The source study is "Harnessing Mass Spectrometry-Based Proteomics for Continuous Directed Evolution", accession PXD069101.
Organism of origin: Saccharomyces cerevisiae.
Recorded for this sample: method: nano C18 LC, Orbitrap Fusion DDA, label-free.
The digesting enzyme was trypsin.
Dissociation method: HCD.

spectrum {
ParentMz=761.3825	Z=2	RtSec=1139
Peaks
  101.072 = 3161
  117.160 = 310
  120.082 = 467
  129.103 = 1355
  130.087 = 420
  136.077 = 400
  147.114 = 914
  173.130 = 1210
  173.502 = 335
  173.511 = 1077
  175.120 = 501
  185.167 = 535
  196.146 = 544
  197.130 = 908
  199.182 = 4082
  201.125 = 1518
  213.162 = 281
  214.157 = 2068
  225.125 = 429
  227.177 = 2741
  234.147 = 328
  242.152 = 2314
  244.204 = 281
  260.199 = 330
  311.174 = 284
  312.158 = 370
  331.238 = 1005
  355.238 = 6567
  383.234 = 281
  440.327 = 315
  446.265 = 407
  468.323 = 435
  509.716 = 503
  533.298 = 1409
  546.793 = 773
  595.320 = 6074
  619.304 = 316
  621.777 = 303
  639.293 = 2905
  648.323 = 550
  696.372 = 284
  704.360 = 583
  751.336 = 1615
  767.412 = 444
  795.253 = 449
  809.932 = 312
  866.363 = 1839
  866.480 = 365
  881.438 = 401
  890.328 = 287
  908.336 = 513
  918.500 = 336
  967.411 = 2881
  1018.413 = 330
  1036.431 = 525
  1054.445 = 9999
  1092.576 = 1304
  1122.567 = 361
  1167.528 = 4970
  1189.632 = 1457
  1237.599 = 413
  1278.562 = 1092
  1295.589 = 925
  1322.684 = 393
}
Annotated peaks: 101.072 = Imm-Q, 129.103 = y1-H2O, 130.087 = y1-NH3, 147.114 = y1, 173.130 = int. IS-CO, 199.182 = a2, 201.125 = int. IS, 214.157 = int. LQ-CO, 227.177 = b2, 242.152 = int. LQ, 260.199 = y2, 331.238 = y3, 355.238 = b3, 440.327 = a4, 446.265 = y4, 468.323 = b4, 533.298 = y5, 639.293 = y12-H2O^2+, 648.323 = y6, 751.336 = y7, 866.363 = y8, 967.411 = y9, 1036.431 = y10-H2O, 1054.445 = y10, 1167.528 = y11, 1278.562 = y12-NH3, 1295.589 = y12
Top hit: LLQISTDCDSDALK, confident, 99%
Precursor mass error: +7.4 ppm; Protein match: Histidine biosynthesis trifunctional protein (HIS4, P00815); Protein positions: 206-219; Protein's organism: Saccharomyces cerevisiae; Precursor neutral mass: 1520.750 Da; Order not fixed by the main ion series: none